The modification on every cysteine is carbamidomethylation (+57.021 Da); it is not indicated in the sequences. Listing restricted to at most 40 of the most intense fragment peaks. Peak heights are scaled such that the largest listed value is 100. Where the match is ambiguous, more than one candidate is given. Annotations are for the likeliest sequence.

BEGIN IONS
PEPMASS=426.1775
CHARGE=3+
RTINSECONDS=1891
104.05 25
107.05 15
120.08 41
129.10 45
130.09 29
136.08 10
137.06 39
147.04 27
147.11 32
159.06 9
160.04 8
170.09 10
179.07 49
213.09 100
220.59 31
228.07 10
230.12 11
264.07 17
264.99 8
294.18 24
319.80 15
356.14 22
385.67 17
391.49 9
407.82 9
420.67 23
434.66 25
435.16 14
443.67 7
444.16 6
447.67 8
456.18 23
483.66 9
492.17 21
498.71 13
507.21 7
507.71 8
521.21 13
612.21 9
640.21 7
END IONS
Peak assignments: 147.11 is y1; 294.18 is y2; 640.21 is b5; 129.10 is y1-H2O; 130.09 is y1-NH3; 443.67 is y7-NH3^2; 507.21 is y8-H2O^2; 507.71 is y8-NH3^2; 356.14 is b3-H2O; 612.21 is a5; 104.05 is imm. M; 120.08 is imm. F
ID: NMQDLVEDFK + a calcium ion in place of two protons (+37.947 Da) (site open)
Estimated probability: 40%
Observed mass: 1275.511 Da

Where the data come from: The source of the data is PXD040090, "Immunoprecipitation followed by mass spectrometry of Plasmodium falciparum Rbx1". The sample derives from Plasmodium falciparum 3D7. Recorded for this sample: treatment: Myc-Trap immunoprecipitation; extract: anti-Myc immunoprecipitate eluate. The protease here was trypsin. Instrument: Q Exactive HF, HCD.